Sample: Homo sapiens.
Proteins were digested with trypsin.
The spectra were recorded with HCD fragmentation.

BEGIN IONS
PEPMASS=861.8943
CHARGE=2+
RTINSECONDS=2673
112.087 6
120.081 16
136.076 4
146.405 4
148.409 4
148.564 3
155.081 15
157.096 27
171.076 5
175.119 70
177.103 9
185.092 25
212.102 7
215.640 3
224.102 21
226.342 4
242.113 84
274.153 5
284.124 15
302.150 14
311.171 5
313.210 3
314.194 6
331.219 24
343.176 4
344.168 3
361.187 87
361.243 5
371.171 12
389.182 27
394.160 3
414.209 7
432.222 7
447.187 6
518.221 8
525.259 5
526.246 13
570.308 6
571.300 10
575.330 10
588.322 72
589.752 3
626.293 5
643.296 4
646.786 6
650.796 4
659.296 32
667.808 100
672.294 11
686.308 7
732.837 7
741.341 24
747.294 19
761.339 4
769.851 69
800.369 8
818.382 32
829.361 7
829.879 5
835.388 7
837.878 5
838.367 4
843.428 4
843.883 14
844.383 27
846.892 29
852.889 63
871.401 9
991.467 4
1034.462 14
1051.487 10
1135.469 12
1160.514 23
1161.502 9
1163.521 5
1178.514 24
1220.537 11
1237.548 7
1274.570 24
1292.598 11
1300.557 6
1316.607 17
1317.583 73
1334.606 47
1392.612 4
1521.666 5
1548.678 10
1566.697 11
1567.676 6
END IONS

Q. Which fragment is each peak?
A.
imm(R-NH3) 112.09
imm(F) 120.08
imm(Y) 136.08
int PG 155.08
a2 157.10
y1 175.12
b2 185.09
b3-H2O 224.10
b3 242.11
int PGE 284.12
int PGF 302.15
y2-H2O 313.21
y2-NH3 314.19
y2 331.22
a4 361.19
b4-H2O 371.17
b4 389.18
int QER 414.21
int PGEY 447.19
int PGEYA 518.22
y8^2 526.25
y4-H2O 570.31
y4-NH3 571.30
y4 588.32
y11-NH3^2 659.30
y11^2 667.81
b7 672.29
y12-NH3^2 732.84
y12^2 741.34
y13-NH3^2 761.34
y13^2 769.85
y6-NH3 800.37
y14^2 818.38
precursor-H2O^2 852.89
y7-NH3 871.40
y8-NH3 1034.46
y8 1051.49
b11 1135.47
y10-NH3 1220.54
y10 1237.55
y11-H2O 1316.61
y11-NH3 1317.58
y11 1334.61
y13-NH3 1521.67
b14 1548.68

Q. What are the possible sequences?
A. SPGFPGEYANDQERR (near certain, 99%)

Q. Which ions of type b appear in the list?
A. b2, b3, b4, b7, b11 and b14.

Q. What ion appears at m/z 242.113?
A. m/z 242.113 represents b3, namely the first 3 residues (SPG), charge 1+.

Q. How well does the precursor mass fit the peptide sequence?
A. The theoretical m/z is 861.8952, which gives an error of -1.0 ppm.

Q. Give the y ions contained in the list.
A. y1, y2, y4, y8, y10, y11, y12, y13 and y14.